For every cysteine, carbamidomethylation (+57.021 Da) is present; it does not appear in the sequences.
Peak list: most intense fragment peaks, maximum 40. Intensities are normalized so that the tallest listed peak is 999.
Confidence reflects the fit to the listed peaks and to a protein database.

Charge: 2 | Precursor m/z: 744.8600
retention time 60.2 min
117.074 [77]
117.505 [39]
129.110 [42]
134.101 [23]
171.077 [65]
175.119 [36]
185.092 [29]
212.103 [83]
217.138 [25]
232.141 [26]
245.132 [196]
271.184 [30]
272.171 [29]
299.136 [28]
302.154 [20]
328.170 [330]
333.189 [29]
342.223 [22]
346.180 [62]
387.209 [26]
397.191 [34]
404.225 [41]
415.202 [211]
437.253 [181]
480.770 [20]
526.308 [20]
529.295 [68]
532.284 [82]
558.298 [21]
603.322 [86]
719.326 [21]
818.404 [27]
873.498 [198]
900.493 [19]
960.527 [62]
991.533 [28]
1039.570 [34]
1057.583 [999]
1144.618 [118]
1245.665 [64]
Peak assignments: 175.119 y1 +R, 272.171 y2 +P, 558.298 y5 +SQA, 900.493 y8 +TQL
Proposed sequence: LADCETQLSQAPR - 0.70

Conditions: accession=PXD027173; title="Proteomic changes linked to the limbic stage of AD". Derived from Homo sapiens. Sample details: material: brain tissue, entorhinal cortex; clinical group: Alzheimer's disease (Braak stage III-IV); extract: NAS-d3 chemical acetylation, unenriched peptides (global proteome and acetylome). The digesting enzyme was trypsin. Spectra from Q Exactive HF, fragmentation method HCD.